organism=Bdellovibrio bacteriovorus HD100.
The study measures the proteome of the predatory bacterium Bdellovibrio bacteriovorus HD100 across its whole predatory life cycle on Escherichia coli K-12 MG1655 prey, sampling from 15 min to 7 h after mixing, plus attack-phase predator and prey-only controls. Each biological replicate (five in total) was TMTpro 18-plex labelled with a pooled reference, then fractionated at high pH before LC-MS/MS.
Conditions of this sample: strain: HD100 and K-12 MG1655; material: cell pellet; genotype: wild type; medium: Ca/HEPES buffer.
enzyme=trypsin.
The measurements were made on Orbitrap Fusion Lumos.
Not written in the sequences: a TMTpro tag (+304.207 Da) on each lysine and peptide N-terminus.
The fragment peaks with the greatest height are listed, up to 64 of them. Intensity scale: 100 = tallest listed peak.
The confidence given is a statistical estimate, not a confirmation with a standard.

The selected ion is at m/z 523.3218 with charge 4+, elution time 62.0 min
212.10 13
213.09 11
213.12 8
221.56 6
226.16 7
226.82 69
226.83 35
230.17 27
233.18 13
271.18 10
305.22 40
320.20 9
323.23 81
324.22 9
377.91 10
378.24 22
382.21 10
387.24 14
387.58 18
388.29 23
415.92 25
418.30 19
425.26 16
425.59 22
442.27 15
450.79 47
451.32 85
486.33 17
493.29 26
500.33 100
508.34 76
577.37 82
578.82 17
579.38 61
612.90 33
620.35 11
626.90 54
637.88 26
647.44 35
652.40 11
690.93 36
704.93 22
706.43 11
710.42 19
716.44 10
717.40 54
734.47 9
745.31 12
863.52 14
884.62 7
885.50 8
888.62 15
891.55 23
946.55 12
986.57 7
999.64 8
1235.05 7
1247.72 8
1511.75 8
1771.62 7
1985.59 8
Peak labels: 451.32 y1 +K, 226.16 y1 2+, 508.34 y2 +G, 579.38 y3 +A, 710.42 y4 +M, 450.79 b2 2+ +YK, 500.33 b3 2+ +V, 577.37 b5 2+ +PG, 626.90 b6 2+ +V, 690.93 b7 2+ +Q, 382.21 int PGVQ, 305.22 cleaved tag
Possible peptides:
* YKVPGVQMAGK (prob. 0.99)
Precursor mass error: +2.0 ppm; Cleavages seen: 8 of 10; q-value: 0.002; Protein match: Penicillin-binding protein (Bd2460, Q6MKD9); Species: Bdellovibrio bacteriovorus; Order taken from the database: Y1-K2, P4-G5